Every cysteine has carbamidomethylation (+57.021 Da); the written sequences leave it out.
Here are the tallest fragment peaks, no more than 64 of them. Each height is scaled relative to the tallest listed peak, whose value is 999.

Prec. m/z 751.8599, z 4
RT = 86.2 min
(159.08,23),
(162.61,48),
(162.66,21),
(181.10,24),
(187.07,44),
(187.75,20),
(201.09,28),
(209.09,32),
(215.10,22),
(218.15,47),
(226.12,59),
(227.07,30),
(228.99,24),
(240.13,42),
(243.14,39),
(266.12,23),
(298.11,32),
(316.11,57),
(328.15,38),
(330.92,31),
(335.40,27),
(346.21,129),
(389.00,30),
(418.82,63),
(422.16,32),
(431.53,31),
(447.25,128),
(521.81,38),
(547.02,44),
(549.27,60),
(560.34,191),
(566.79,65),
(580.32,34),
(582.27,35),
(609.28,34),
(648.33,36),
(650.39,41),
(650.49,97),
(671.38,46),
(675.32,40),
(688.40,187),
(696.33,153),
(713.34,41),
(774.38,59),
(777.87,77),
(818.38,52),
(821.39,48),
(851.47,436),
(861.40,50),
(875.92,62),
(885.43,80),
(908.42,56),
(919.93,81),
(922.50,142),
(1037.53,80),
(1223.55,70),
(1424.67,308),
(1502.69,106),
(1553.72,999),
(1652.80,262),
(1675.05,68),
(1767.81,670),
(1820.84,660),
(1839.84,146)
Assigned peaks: 1553.72 b13, 1767.81 b15, 1820.84 b16-H2O, 851.47 y8, 1424.67 b12, 1652.80 b14, 560.34 y6, 688.40 y7, 922.50 y9, 346.21 y4, 447.25 y5, 919.93 b16^2, 1037.53 y10, 566.79 b10^2, 226.12 b2-NH3, 316.11 internal-DAE, 818.38 b14-NH3^2, 218.15 y2, 671.38 y7-NH3, 187.07 internal-DA, 243.14 b2, 648.33 b11^2, 422.16 internal-YEE, 201.09 internal-EA, 159.08 internal-TG, 266.12 internal-HQ, 215.10 internal-VD
Proposed peptide: NKPDLVHQEAYEEVDAEDAYQLTGAAK
Match probability: 98%
Lower-ranked matches: none found
Formula: C130H198N34O48
Mass error: +0.2 ppm
Cleavages seen: 16 of 26
Order not fixed by the main ion series: N1-K2, P3-A10, G24-A25, A26-K27

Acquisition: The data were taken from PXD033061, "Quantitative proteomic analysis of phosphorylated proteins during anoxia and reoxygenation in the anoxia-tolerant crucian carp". The origin of the sample is Carassius carassius. The sample: material: brain; extract: phosphopeptides (TiO2 enrichment). Digestion was done with trypsin. The measurements were made on Q Exactive.